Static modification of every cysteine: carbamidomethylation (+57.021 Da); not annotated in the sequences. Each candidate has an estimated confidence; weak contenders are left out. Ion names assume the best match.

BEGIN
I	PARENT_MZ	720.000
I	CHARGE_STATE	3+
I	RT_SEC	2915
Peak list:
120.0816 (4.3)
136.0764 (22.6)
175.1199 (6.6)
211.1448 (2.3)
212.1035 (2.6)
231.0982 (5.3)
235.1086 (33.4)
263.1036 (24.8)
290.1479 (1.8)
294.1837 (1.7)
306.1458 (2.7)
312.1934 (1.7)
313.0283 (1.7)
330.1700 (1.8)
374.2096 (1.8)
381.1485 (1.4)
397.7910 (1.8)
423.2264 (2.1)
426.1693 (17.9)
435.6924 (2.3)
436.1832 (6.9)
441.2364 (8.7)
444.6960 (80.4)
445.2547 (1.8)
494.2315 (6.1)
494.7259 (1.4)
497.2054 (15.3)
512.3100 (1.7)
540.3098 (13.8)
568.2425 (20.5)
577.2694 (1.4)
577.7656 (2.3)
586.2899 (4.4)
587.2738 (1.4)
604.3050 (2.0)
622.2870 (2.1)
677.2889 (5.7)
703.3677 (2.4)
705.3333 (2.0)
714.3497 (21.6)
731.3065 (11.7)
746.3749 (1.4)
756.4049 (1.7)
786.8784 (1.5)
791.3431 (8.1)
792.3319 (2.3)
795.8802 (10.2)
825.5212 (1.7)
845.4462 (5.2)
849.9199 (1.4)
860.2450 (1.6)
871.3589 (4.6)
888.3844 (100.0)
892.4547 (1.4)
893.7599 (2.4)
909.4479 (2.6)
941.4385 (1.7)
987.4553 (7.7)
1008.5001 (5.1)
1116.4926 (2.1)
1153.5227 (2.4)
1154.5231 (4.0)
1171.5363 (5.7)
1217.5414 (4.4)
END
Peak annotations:
120.0816 → imm F
136.0764 → imm Y
175.1199 → y1
211.1448 → int(PL)
212.1035 → int(PN)
231.0982 → int(TE)
235.1086 → a2
263.1036 → b2
290.1479 → y2
294.1837 → int(PLT-H2O)
306.1458 → int(YAA)
312.1934 → int(PLT)
330.1700 → int(TEV)
374.2096 → int(YPL)
426.1693 → b3
435.6924 → y8-H2O^2
436.1832 → y8-NH3^2
441.2364 → int(PLTE)
444.6960 → y8^2
494.2315 → y9^2
497.2054 → b4
568.2425 → b5
677.2889 → y6
705.3333 → y13-H2O^2
714.3497 → y13^2
731.3065 → b6
786.8784 → y14-H2O^2
795.8802 → y14^2
871.3589 → y8-NH3
888.3844 → y8
941.4385 → b8
987.4553 → y9
1116.4926 → y10
1153.5227 → b10-H2O
1171.5363 → b10
1217.5414 → y11
Suggested sequence: DFYAAYPLTEVPNGSNEDR
Assignment confidence: very strong, 99%
Other possibilities: none
Modifications: none; Molecular formula: C95H136N24O34; Calculated mass: 2156.9651 Da; Explained intensity: 85%; Backbone bonds with an ion: 12 of 18; Source protein: Polycomb group RING finger protein 2 (PCGF2, P35227); Residues: 96-114; Precursor neutral mass: 2156.978 Da

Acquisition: The sample originates from Homo sapiens. Protease: trypsin. Fragmented by HCD.